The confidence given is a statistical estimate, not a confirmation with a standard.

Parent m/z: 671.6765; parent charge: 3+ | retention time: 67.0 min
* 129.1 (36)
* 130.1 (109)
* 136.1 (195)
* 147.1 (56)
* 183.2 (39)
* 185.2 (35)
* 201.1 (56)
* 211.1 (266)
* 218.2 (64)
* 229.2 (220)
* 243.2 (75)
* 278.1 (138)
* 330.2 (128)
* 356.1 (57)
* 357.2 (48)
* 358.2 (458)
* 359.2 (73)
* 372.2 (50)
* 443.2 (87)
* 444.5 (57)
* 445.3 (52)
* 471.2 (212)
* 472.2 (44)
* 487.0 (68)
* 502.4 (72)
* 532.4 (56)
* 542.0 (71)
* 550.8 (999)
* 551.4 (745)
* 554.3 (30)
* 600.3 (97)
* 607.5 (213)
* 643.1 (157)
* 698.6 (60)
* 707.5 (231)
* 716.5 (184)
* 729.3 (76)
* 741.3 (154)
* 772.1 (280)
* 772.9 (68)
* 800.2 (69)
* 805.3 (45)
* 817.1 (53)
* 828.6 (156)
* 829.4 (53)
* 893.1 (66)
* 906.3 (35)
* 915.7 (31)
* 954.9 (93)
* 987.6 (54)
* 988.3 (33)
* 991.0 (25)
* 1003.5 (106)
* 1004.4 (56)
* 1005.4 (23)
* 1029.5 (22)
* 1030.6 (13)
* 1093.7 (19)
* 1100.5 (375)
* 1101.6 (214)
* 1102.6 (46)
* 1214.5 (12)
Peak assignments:
y_1 +K	147.1
y_5	532.4
y_8 +SAD	805.3
y_9 +T	906.3
y_10 +P	1003.5
y_10^2	502.4
y_11 +P	1100.5
y_11^2	550.8
y_12^2 +L	607.5
y_13^2 +A	643.1
y_14^2 +E	707.5
y_15^2 +E	772.1
y_16^2 +L	828.6
y_17^2 +E	893.1
b_2 +(ac)-SV	229.2
b_3 +E	358.2
b_4 +L	471.2
b_5 +E	600.3
b_6 +E	729.3
b_7 +A	800.2
b_10^2 +LPP	554.3
b_14^2	741.3
y_1-18	129.1
b_2-18	211.1
a_2	201.1
a_3	330.2
a_4	443.2
b_1 or y_1-17	130.1
b_3 iso1	359.2
b_4 iso1	472.2
y_10 iso1	1004.4
y_11 iso1	1101.6
Suggested sequence: (ac)-SVELEEALPPTSADGTARK (near certain, 99%)
Mods: acetylation on the N-terminus
Molecular formula: C85H141N23O33
Explained intensity: 68%
Bond coverage: 12 of 18
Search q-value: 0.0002
Protein: H1.10 linker histone (H1f10, A0A991ENW0)
Organism: Mus musculus
Precursor neutral mass: 2012.008 Da

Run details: The origin of the sample is Mus musculus. Recorded for this sample: strain: Swiss; material: brain synaptic membrane fraction; time: postnatal day 15; extract: immunoprecipitation, on-bead tryptic digest. The digestion used trypsin. Precursors were fragmented using HCD; instrument: Orbitrap Fusion Lumos. Low-resolution MS/MS; allow 0.5 m/z on fragment masses.